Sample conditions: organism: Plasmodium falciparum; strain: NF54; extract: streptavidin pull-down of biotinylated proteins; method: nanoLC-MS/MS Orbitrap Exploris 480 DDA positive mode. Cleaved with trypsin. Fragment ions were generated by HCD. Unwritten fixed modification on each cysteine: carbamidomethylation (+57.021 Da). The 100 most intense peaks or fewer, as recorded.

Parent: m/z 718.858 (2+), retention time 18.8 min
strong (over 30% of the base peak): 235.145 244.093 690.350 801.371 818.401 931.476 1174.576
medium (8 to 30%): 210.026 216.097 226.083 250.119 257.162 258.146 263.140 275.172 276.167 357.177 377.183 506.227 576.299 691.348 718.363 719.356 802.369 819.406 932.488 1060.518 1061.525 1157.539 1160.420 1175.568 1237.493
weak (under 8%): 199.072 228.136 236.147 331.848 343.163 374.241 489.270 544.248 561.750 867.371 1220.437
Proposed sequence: YVNELQNSDVQK (99%)
Matched intensity: 76%; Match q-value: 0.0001; Observed mass: 1435.701 Da; Order taken from the database: Y1-V2, Q11-K12
Assignments: internal-NE-CO at 216.097, internal-NE-H2O at 226.083, internal-VQ at 228.136, a2 at 235.145, a2 isotope at 236.147, internal-NE at 244.093, y2-H2O at 257.162, y2-NH3 at 258.146, b2 at 263.140, y2 at 275.172, internal-VNE at 343.163, internal-NEL at 357.177, y3 at 374.241, b3 at 377.183, y4 at 489.270, b4 at 506.227, y5 at 576.299, y6 at 690.350, y6 isotope at 691.348, y7-NH3 at 801.371, y7-NH3 isotope at 802.369, y7 at 818.401, y7 isotope at 819.406, y8 at 931.476, y9 at 1060.518, y9 isotope at 1061.525, y10-NH3 at 1157.539, y10 at 1174.576